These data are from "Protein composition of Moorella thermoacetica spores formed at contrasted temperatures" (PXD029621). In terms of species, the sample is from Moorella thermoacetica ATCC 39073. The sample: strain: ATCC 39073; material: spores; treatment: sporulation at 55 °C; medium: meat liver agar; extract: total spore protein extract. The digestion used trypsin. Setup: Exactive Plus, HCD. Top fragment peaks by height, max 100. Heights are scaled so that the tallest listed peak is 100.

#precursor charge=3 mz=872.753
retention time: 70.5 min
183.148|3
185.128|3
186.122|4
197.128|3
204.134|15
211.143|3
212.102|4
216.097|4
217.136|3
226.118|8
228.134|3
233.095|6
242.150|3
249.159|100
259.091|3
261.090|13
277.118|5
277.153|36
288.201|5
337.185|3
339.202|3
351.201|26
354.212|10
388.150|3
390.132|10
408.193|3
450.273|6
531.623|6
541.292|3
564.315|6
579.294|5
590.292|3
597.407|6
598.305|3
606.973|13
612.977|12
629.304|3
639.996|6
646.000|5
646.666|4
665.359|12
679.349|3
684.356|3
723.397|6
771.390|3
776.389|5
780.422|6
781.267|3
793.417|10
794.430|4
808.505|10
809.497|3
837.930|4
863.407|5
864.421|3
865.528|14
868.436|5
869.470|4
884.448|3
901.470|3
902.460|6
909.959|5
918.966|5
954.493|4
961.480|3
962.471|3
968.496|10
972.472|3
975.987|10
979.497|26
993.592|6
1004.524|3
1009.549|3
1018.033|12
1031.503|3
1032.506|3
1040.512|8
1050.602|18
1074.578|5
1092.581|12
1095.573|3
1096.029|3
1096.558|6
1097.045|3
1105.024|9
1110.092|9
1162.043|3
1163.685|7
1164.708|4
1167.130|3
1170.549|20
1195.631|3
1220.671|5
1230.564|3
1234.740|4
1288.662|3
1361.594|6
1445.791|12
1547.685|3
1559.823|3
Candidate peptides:
#1 YIMEEFEDNPQKIWQTNVFGK [99%]
Mods: none
Chemical formula: C120H174N28O36S
Intensity explained: 59%
Order not shown by the fragments: Y1-I2, P10-Q11, G20-K21
Annotated peaks: y2 204.134 | y3 351.201 | y4 450.273 | y5 564.315 | y6 665.359 | y7 793.417 | y8 979.497 | y9 1092.581 | y10 1220.671 | y12 1445.791 | y12^2+ 723.397 | y13 1559.823 | y13^2+ 780.422 | y14^2+ 837.930 | y15^2+ 902.460 | y16^2+ 975.987 | y17^2+ 1040.512 | y18^2+ 1105.024 | y19^2+ 1170.549 | b2 277.153 | b3 408.193 | y2-H2O 186.122 | y7-NH3 776.389 | y8-H2O 961.480 | y8-NH3 962.471 | y9-H2O 1074.578 | y17-H2O^2+ 1031.503 | y18-H2O^2+ 1096.029 | y19-NH3^2+ 1162.043 | a2 249.159 | int NP 212.102 | int TN 216.097 | int PQ 226.118 | int ME-CO 233.095 | int EE 259.091 | int ME 261.090 | int EF 277.118 | int PQK 354.212 | int MEE 390.132